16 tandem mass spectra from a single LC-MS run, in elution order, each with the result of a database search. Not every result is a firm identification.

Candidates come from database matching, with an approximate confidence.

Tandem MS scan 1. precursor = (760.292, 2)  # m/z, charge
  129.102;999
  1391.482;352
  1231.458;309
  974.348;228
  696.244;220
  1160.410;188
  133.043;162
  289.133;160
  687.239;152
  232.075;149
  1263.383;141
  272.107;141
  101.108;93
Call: KC(+57.02)AADESAENC(+57.02)DK and a sodium ion in place of a proton (+21.982 Da), position not fixed by the fragments
Estimated confidence: toss-up
Close rivals: -
Explained peaks:
101.11: a1+
129.10: y1-H2O+
133.04: Imm-C(cam)
232.08: int(C(+57.02)A)
272.11: b2-NH3+
289.13: b2+
687.24: y5+
696.24: y12++
974.35: y8+
1160.41: y10+
1231.46: y11+
1391.48: y12+

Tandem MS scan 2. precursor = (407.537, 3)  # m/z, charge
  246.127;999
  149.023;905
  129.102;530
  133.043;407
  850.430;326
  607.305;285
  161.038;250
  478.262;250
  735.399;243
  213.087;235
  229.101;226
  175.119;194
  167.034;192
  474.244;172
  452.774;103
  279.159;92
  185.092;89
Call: C(+57.02)LPDKETTTR
Estimated confidence: near certain
Close rivals: -
Intensity explained: 58% | Cleavage: one end was not made by the enzyme
Explained peaks:
133.04: a1+
175.12: y1+
185.09: int(PD-CO)
213.09: int(PD)
246.13: a2+
474.24: y8++
478.26: y4+
607.31: y5+
735.40: y6+
850.43: y7+

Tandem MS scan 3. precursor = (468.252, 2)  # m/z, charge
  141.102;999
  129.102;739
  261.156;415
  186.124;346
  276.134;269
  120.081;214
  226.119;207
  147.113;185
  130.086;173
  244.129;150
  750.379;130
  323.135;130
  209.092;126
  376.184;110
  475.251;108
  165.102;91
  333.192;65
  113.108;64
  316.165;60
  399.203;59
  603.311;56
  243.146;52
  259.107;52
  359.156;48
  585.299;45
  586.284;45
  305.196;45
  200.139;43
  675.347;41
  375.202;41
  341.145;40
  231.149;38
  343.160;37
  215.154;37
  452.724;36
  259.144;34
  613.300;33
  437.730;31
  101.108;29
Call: (+57.02)-KFQVDNK
Estimated confidence: very likely
Close rivals: K(+57.02)FQVDNK (long shot)
Intensity explained: 63%
Explained peaks, assuming the first:
101.11: Imm-K
120.08: Imm-F
129.10: y1-H2O+
130.09: y1-NH3+
147.11: y1+
186.12: b1+
243.15: y2-H2O+
244.13: y2-NH3+
261.16: y2+
276.13: int(FQ)
305.20: a2+
316.17: b2-NH3+
333.19: b2+
343.16: int(QVD)
359.16: y3-NH3+
375.20: int(FQV)
376.18: y3+
475.25: y4+
585.30: y5-H2O+
586.28: y5-NH3+
603.31: y5+
675.35: b5+
750.38: y6+

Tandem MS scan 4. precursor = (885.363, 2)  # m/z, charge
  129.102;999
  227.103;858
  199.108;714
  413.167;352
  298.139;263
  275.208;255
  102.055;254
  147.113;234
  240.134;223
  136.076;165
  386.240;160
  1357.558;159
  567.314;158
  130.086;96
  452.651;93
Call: PEADEC(+57.02)QDEEYEKK
Estimated confidence: very likely
Close rivals: -
Intensity explained: 94% | Cleavage: one end was not made by the enzyme
Explained peaks:
102.06: Imm-E
129.10: y1-H2O+
130.09: y1-NH3+
136.08: Imm-Y
147.11: y1+
199.11: a2+
227.10: b2+
275.21: y2+
298.14: b3+
386.24: y3-H2O+
413.17: b4+
567.31: y4+
1357.56: y10+

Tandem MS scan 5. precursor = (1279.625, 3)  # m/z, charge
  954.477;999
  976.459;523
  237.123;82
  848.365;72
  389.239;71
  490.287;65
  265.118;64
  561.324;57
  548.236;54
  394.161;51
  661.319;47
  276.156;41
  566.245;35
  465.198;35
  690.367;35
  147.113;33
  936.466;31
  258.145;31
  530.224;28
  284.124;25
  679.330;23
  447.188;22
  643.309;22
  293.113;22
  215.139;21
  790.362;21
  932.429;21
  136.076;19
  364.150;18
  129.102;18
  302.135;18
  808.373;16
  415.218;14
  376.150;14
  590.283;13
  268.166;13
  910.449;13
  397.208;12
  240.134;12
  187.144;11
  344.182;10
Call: TALVPEGGGSGASAQ(+0.98)FIHRAGGTPEFLTC(+57.02)TEGFGLGTGK
Estimated confidence: long shot
Close rivals: EKTEWLDSLTGNVQNSLPDEEKVHSGSEHGSLQGK picked at isotope +1 (long shot); TALVPEGGGSGASAQFIHRAGGTPEFLTC(+57.02)TEGFGLGTGK picked at isotope +1 (long shot)
Explained peaks, assuming the first:
129.10: y1-H2O+
147.11: y1+
258.15: y6-NH3++
268.17: b3-H2O+
910.45: b19-H2O++

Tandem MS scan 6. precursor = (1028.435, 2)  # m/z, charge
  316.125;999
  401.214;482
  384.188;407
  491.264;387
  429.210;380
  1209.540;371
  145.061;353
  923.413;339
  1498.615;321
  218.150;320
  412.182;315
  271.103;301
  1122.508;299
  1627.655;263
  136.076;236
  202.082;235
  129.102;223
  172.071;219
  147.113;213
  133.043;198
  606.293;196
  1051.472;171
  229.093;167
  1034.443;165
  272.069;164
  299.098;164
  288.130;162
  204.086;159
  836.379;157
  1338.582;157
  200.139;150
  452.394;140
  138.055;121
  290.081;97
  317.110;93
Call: SGGNIEC(+57.02)ESAQSTEDC(+57.02)IAK
Estimated confidence: near certain
Close rivals: -
Intensity explained: 84% | Cleavage: one end was not made by the enzyme
Explained peaks:
129.10: y1-H2O+
133.04: Imm-C(cam)
145.06: b2+
147.11: y1+
172.07: int(GN)
200.14: y2-H2O+
202.08: b3+
218.15: y2+
229.09: int(GGN)
272.07: int(EC(+57.02)-H2O)
288.13: a4+
290.08: int(EC(+57.02))
299.10: b4-NH3+
316.13: b4+
401.21: a5+
412.18: b5-NH3+
429.21: b5+
491.26: y4+
606.29: y5+
836.38: y7+
923.41: y8+
1034.44: y9-NH3+
1051.47: y9+
1122.51: y10+
1209.54: y11+
1338.58: y12+
1498.62: y13+
1627.66: y14+

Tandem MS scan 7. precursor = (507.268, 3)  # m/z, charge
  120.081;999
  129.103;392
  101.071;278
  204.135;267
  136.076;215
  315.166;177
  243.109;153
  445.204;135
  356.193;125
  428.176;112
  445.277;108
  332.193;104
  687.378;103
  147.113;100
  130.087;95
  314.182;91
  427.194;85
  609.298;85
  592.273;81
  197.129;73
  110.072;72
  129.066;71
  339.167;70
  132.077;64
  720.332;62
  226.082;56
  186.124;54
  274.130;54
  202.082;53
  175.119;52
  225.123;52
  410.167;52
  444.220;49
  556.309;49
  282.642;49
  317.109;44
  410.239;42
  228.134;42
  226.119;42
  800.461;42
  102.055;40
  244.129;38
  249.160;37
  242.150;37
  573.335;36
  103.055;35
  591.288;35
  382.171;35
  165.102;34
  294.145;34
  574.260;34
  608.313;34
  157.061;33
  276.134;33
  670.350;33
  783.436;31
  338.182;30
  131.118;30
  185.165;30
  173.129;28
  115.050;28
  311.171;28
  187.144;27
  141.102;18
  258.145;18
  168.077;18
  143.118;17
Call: KN(+0.98)SNFQLNQLQGK
Estimated confidence: likely
Close rivals: KNSN(+0.98)FQLNQLQGK (long shot)
Explained peaks, assuming the first:
101.07: Imm-Q
120.08: Imm-F
129.10: y1-H2O+
130.09: y1-NH3+
147.11: y1+
186.12: y2-H2O+
202.08: int(SN)
204.14: y2+
226.12: b2-H2O+
228.13: int(LN)
242.15: int(QL)
243.11: int(NQ)
244.13: b2+
276.13: int(FQ)
314.18: y3-H2O+
315.17: y3-NH3+
317.11: int(N(+0.98)SN)
332.19: y3+
356.19: int(QLN)
427.19: b4-H2O+
428.18: b4-NH3+
445.20: b4+
445.28: y4+
556.31: y5-NH3+
573.34: y5+
574.26: b5-H2O+
592.27: b5+
670.35: y6-NH3+
687.38: y6+
720.33: b6+
783.44: y7-NH3+
800.46: y7+

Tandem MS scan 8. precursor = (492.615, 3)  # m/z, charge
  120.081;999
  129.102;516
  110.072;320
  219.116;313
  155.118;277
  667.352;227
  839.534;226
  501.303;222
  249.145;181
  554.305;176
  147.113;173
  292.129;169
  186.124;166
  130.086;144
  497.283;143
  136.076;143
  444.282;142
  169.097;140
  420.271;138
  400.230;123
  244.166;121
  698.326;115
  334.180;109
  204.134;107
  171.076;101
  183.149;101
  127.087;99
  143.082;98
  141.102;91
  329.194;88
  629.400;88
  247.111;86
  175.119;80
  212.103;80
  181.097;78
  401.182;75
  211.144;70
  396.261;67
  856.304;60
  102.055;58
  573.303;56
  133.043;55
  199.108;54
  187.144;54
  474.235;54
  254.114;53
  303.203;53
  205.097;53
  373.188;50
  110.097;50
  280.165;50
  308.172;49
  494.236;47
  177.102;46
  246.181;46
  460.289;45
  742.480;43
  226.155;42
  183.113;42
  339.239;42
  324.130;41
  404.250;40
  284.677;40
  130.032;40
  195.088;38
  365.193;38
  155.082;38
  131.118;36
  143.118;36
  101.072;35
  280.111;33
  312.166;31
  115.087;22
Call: M(+15.99)VSGFVPLK(+57.02)PTVK
Estimated confidence: toss-up
Close rivals: -
Explained peaks:
120.08: Imm-F
129.10: y1-H2O+
130.09: y1-NH3+
147.11: y1+
183.11: b2-CH4SO+
219.12: a2+
246.18: y2+
247.11: b2+
292.13: int(SGF)
396.26: int(PLK(+57.02))
420.27: y7++
444.28: y4+
474.24: b5-CH4SO+
573.30: b6-CH4SO+
629.40: y5+
742.48: y6+
839.53: y7+

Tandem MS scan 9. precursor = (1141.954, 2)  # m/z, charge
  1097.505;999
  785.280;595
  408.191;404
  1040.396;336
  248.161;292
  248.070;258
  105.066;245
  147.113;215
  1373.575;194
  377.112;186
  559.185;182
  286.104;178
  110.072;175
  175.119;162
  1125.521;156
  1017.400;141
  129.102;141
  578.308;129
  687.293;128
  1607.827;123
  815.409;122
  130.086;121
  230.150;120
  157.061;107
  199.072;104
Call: SC(+57.02)ESDSPFPVHPGTPEC(+47.98)C(+57.02)TK
Estimated confidence: toss-up
Close rivals: -
Explained peaks:
110.07: Imm-H
129.10: y1-H2O+
130.09: y1-NH3+
147.11: y1+
230.15: y2-H2O+
248.07: b2+
248.16: y2+
377.11: b3+
408.19: y3+
559.19: y4+
578.31: int(PFPVH)
687.29: y12++
785.28: y6+
1040.40: y9+
1373.58: y12+

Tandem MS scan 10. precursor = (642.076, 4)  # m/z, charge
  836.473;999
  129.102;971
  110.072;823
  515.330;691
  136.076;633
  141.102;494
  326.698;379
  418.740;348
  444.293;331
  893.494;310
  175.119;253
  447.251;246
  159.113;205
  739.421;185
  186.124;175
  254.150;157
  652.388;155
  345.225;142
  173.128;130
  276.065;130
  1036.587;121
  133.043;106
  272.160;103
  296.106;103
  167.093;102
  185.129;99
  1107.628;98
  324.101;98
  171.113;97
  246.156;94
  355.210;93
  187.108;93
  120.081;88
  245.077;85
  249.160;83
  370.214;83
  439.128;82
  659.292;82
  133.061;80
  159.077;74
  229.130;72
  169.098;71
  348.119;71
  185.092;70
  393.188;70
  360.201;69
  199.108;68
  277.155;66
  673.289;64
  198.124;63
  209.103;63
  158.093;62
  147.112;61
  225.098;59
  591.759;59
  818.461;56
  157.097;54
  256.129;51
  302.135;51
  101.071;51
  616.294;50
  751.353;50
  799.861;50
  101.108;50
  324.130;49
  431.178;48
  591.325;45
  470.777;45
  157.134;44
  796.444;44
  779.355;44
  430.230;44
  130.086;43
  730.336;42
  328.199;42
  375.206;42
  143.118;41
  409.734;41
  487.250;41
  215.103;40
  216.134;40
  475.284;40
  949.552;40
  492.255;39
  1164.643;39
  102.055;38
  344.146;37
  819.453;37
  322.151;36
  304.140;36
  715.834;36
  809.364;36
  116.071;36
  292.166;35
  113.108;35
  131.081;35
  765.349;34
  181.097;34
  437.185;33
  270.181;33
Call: KSVDE(+57.02)YKDC(+57.02)YLASIPSHAVVAR
Estimated confidence: toss-up
Close rivals: KSVD(+57.02)EYKDC(+57.02)YLASIPSHAVVAR (long shot); (+57.02)-KSVDEYKDC(+57.02)YLASIPSHAVVAR (long shot)
Explained peaks, assuming the first:
101.11: a1+
110.07: Imm-H
131.08: int(AS-CO)
133.04: Imm-C(cam)
136.08: Imm-Y
143.12: int(AV-CO)
157.10: int(PS-CO)
157.13: int(LA-CO)
158.09: y1-NH3+
159.08: int(AS)
159.11: int(SV-CO)
169.10: int(SV-H2O)
171.11: int(AV)
175.12: y1+
185.09: int(PS)
185.13: int(LA)
187.11: int(SV)
198.12: b2-H2O+
199.11: b2-NH3+
209.10: int(HA)
215.10: int(VD)
216.13: b2+
225.10: int(SH)
229.13: y2-NH3+
246.16: y2+
249.16: int(YL-CO)
254.15: int(LAS-H2O)
270.18: int(AVV)
272.16: int(LAS)
276.07: int(DC(+57.02))
277.16: int(YL)
292.17: int(YK)
296.11: int(C(+57.02)Y-CO)
302.14: int(SVD)
304.14: int(PSH-H2O)
322.15: int(PSH)
324.10: int(C(+57.02)Y)
326.70: y6++
328.20: y3-NH3+
345.23: y3+
370.21: y7++
393.19: int(PSHA)
409.73: y8-H2O++
418.74: y8++
430.23: b4+
437.19: int(C(+57.02)YL)
439.13: int(DC(+57.02)Y)
444.29: y4+
475.28: y9++
492.26: int(PSHAV)
515.33: y5+
591.33: int(PSHAVV)
591.76: b9++
616.29: b5+
652.39: y6+
673.29: b10++
739.42: y7+
765.35: b12++
779.36: b6+
799.86: b13-H2O++
818.46: y8-H2O+
819.45: y8-NH3+
836.47: y8+
949.55: y9+
1036.59: y10+
1107.63: y11+

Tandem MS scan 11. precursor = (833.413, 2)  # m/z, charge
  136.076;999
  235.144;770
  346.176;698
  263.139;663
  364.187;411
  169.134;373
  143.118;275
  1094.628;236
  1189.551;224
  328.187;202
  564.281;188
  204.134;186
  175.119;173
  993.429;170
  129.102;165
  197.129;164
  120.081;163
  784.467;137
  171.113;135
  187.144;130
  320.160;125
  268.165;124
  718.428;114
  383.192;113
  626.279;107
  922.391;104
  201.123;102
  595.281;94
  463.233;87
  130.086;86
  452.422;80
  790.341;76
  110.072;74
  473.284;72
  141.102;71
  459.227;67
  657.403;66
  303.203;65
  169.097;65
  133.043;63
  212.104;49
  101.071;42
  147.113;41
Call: unidentified

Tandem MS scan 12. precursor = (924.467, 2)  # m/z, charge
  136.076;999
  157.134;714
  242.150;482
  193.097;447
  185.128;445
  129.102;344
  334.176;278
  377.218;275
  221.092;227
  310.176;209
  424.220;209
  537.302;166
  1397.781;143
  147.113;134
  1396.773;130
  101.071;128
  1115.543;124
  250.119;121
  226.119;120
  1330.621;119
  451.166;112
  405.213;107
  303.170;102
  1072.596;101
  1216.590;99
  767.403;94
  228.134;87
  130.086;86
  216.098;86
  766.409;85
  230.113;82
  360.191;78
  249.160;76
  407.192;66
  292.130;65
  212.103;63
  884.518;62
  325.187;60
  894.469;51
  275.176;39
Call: AIGYLNTGYQ(+0.98)TQLNYK
Estimated confidence: toss-up
Close rivals: AIGYLNTGYQTQ(+0.98)LNYK (long shot)
Explained peaks, assuming the first:
101.07: Imm-Q
129.10: y1-H2O+
130.09: y1-NH3+
136.08: Imm-Y
147.11: y1+
157.13: a2+
185.13: b2+
193.10: int(GY-CO)
212.10: int(TQ-H2O)
216.10: int(NT)
221.09: int(GY)
228.13: int(LN)
230.11: int(TQ)
242.15: b3+
310.18: y2+
334.18: int(IGY)
377.22: a4+
405.21: b4+
407.19: y3-NH3+
424.22: y3+
537.30: y4+
766.41: y6+
1115.54: y9+
1216.59: y10+
1330.62: y11+

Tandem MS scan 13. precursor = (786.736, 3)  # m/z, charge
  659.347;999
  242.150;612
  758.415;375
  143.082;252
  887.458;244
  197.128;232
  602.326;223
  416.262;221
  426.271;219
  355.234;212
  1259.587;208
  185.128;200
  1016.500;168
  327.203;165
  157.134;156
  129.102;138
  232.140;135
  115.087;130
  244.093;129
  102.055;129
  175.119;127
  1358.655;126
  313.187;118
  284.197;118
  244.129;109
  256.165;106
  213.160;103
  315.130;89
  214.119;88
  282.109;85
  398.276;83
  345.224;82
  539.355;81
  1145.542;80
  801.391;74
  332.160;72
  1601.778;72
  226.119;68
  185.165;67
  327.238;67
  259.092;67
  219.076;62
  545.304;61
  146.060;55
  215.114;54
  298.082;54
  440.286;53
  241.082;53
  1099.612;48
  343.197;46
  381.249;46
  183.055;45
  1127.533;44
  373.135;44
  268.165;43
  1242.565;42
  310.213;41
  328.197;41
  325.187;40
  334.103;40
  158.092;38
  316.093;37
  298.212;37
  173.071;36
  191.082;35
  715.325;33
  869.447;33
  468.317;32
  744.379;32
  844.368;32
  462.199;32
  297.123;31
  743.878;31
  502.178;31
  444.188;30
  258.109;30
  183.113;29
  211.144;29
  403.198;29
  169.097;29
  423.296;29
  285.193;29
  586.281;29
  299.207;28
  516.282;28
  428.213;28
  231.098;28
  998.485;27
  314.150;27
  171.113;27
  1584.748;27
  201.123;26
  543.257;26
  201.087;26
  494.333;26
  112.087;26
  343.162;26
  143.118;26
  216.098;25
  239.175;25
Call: AAVLALW(+31.99)DKVNEEEVGGEALGR
Estimated confidence: very likely
Close rivals: -
Intensity explained: 78%
Explained peaks:
102.06: Imm-E
112.09: Imm-R-NH3
115.09: a2+
143.08: b2+
143.12: int(AV-CO)
157.13: int(LA-CO)
158.09: y1-NH3+
171.11: int(AV)
175.12: y1+
185.13: int(LA)
185.17: int(VL-CO)
201.09: int(EA)
213.16: int(VL)
214.12: int(VN)
215.11: y2-NH3+
216.10: int(NE-CO)
231.10: int(EE-CO)
232.14: y2+
241.08: int(EE-H2O)
242.15: b3+
244.09: int(NE)
244.13: int(DK)
258.11: int(GEA)
259.09: int(EE)
284.20: int(AVL)
298.21: int(LAL)
315.13: int(GGEA)
327.24: a4+
328.20: y3-NH3+
332.16: int(LW(+31.99))
334.10: int(W(+31.99)D)
343.16: int(VNE)
343.20: int(DKV)
345.22: y3+
355.23: b4+
373.14: int(NEE)
398.28: a5+
403.20: int(ALW(+31.99))
416.26: y4+
426.27: b5+
462.20: int(W(+31.99)DK)
502.18: int(NEEE)
516.28: int(LALW(+31.99))
539.36: b6+
545.30: y5+
602.33: y6+
659.35: y7+
743.88: y14++
744.38: y14++ M+1
758.42: y8+
801.39: y15++
869.45: y9-H2O+
887.46: y9+
998.49: y10-H2O+
1016.50: y10+
1099.61: b10+
1127.53: y11-H2O+
1145.54: y11+
1242.57: y12-NH3+
1259.59: y12+
1358.66: y13+
1584.75: y15-NH3+
1601.78: y15+

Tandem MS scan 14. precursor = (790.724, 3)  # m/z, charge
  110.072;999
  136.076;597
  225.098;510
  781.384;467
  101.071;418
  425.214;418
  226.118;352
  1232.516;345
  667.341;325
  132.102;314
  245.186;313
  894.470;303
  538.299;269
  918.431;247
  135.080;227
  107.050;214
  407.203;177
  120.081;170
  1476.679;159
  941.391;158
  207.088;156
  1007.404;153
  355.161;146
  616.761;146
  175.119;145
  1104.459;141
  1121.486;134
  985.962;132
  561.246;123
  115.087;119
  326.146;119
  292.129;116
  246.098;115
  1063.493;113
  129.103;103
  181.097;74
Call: HSTVLENLPQEADRDEYQLL
Estimated confidence: very likely
Close rivals: -
Intensity explained: 68% | Cleavage: one end was not made by the enzyme
Explained peaks:
101.07: Imm-Q
110.07: Imm-H
132.10: y1+
136.08: Imm-Y
207.09: b2-H2O+
225.10: b2+
226.12: int(PQ)
245.19: y2+
292.13: int(YQ)
326.15: b3+
355.16: int(PQE)
407.20: b4-H2O+
425.21: b4+
538.30: b5+
667.34: b6+
781.38: b7+
894.47: b8+
1063.49: b18++

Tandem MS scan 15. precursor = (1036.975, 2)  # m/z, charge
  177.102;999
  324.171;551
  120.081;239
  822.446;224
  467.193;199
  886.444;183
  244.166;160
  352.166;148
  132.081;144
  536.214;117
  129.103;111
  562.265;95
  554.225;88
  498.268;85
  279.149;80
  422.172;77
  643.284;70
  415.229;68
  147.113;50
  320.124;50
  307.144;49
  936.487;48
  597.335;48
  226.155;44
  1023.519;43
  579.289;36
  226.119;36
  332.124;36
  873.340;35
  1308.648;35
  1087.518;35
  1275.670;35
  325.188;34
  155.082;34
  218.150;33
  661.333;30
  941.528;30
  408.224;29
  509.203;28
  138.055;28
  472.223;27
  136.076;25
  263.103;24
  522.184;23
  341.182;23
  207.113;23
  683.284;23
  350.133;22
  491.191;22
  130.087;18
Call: (+57.02)-FFDSFGDLSNPGAVM(+15.99)GNPK
Estimated confidence: likely
Close rivals: -
Explained peaks:
120.08: Imm-F
129.10: y1-H2O+
130.09: y1-NH3+
147.11: y1+
155.08: int(PG)
177.10: a1+
226.12: int(PGA)
226.16: y2-H2O+
244.17: y2+
263.10: int(FD)
320.12: int(FGD)
324.17: a2+
325.19: int(PGAV)
332.12: int(FDS-H2O)
341.18: y3-NH3+
350.13: int(FDS)
352.17: b2+
415.23: y4+
467.19: b3+
472.22: int(PGAVM(+15.99))
498.27: y5-CH4SO+
536.21: b4-H2O+
554.23: b4+
562.27: y5+
597.34: y6-CH4SO+
661.33: y6+
683.28: b5-H2O+
822.45: y9-CH4SO+
873.34: b7+
886.44: y9+
936.49: y10-CH4SO+
1023.52: y11-CH4SO+
1087.52: y11+
1308.65: y14-CH4SO+

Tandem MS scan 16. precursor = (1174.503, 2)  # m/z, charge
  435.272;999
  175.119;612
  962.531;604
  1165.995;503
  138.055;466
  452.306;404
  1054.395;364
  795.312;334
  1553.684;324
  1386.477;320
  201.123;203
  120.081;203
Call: EVVNSEDGSDC(+57.02)GDAVELDLFR, carrying a sodium ion in place of a proton (+21.982 Da) at an undetermined site
Estimated confidence: toss-up
Close rivals: -
Explained peaks:
120.08: Imm-F
175.12: y1+
435.27: y3+
795.31: b7+
962.53: y8+
1054.40: b10+
1166.00: parent-NH3++
1386.48: b13+
1553.68: y14+

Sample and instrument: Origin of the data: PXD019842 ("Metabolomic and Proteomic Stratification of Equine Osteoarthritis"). The sample is from Equus caballus. Sample details: material: synovial fluid; extract: native (no depletion). Digestion: trypsin. Source instrument: Q Exactive.